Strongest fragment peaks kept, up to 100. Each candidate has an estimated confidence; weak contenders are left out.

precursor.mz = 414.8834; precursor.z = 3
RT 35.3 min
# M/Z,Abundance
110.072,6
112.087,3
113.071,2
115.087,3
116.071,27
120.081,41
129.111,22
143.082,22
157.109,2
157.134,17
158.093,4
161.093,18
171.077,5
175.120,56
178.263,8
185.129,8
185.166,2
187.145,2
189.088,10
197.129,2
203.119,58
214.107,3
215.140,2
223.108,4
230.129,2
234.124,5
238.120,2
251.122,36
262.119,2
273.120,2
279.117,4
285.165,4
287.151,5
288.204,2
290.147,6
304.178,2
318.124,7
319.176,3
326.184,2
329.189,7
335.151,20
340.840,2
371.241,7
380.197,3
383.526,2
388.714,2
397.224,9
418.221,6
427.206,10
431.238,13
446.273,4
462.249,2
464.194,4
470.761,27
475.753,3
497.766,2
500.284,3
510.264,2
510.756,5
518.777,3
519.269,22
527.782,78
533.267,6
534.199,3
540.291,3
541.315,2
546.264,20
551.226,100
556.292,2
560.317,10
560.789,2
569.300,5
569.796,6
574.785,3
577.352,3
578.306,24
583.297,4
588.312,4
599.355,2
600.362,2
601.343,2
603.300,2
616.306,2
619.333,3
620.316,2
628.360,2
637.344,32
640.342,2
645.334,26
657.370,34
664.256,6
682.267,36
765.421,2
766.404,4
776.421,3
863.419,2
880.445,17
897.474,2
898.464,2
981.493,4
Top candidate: STNFRPLHDR
P(correct): 99%
Other possibilities: none
Mods: none | Calculated monoisotopic mass: 1241.6265 Da | Intensity explained: 38% | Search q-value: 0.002 | Organism: Rhizobium etli | Measured neutral mass: 1241.628 Da | Order not shown by the fragments: none
Matched peaks:
mz,ion
527.782,y8^2+
175.120,y1
120.081,imm(F)
637.344,y5
470.761,y7^2+
578.306,y9^2+
519.269,y8-17^2+
161.093,a2
189.088,b2
427.206,y3
397.224,y6^2+
569.796,y9-17^2+
418.221,NFR internal
110.072,imm(H)
290.147,y2
171.077,b2-18
569.300,y9-18^2+
158.093,y1-17
319.176,y5^2+
776.421,y6-17
214.107,y3^2+
112.087,imm(R-17)
619.333,y5-18
518.777,y8-18^2+
540.291,y4
157.109,y1-18
388.714,y6-17^2+
620.316,y5-17
462.249,y7-17^2+
273.120,y2-17

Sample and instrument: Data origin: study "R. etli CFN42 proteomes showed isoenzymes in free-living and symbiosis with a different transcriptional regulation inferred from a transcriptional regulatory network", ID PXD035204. Organism: Rhizobium etli CFN 42. Sample conditions: strain: CFN42; material: free-living cells; setting: free-living culture; time: 6 h growth; medium: minimal medium with ammonium chloride and succinate. The digesting enzyme was trypsin. Fragment spectra were generated by HCD and measured on LTQ.